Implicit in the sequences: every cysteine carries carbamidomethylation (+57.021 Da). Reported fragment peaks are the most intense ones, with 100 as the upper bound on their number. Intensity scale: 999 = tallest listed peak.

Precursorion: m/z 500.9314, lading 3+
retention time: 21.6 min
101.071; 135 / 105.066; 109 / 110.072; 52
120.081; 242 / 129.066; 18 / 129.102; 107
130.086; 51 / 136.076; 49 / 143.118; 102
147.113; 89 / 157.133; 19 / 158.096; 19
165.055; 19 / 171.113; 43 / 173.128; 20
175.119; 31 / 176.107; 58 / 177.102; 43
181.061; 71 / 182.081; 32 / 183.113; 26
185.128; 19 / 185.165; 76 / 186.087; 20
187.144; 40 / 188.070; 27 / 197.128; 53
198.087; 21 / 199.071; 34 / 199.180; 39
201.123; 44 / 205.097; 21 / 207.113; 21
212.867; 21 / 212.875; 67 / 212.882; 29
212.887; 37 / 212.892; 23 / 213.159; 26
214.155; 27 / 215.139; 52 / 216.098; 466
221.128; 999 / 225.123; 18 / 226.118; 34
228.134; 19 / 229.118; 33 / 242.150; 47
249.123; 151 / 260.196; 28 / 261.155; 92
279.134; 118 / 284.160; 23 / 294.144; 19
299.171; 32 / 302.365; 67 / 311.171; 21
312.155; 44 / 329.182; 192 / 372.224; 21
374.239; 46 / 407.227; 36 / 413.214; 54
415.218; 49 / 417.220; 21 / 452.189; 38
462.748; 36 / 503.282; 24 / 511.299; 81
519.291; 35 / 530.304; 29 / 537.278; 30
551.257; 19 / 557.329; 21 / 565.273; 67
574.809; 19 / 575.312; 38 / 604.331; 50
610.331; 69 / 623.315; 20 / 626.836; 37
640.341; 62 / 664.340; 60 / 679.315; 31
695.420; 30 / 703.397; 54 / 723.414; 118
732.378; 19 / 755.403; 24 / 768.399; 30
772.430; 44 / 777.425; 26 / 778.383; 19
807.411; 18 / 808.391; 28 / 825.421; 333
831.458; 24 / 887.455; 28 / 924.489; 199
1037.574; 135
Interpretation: TFSQLVGQEHINK
Estimated confidence: almost certain, 99%
Modifications: none
Chemical formula: C66H105N19O21
Mass error: -0.6 ppm
Bonds covered: 10 of 12
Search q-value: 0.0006
Protein: DNA polymerase III subunit gamma/tau (dnaX, A0AAP3MBR0)
Location: 14-26
Species: Legionella pneumophila
Residues the ladder does not order: T1-F2, S3-Q4
Fragment assignments: {"y1": 147.113, "y2": 261.155, "y3": 374.239, "y4": 511.299, "y5": 640.341, "y6": 768.399, "y7": 825.421, "y7++": 413.214, "y8": 924.489, "y8++": 462.748, "y9": 1037.574, "y9++": 519.291, "y11++": 626.836, "b2": 249.123, "y1-H2O": 129.102, "y1-NH3": 130.086, "y5-NH3": 623.315, "y7-H2O": 807.411, "y7-NH3": 808.391, "y10-NH3++": 574.809, "a2": 221.128, "internal-LV-CO": 185.165, "internal-GQ": 186.087, "internal-SQ-H2O": 198.087, "internal-LV": 213.159, "internal-QL-CO": 214.155, "internal-SQ": 216.098, "internal-IN": 228.134, "internal-QL": 242.150, "internal-SQL-H2O": 311.171, "internal-SQL": 329.182, "internal-GQEH": 452.189, "imm(Q)": 101.071, "imm(H)": 110.072, "imm(F)": 120.081}

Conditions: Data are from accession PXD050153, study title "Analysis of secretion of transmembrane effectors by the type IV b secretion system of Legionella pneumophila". Taxon: Legionella pneumophila. Sucrose gradient membrane fractionation into 12 fractions, optional 8 M urea extraction, SDS-PAGE, in-gel trypsin/chymotrypsin digestion; Easy-nLC 1200 reversed phase 57 or 87 min gradient, Q Exactive HF data-dependent HCD. Peptides were generated by digestion with trypsin. The spectra were recorded with HCD fragmentation.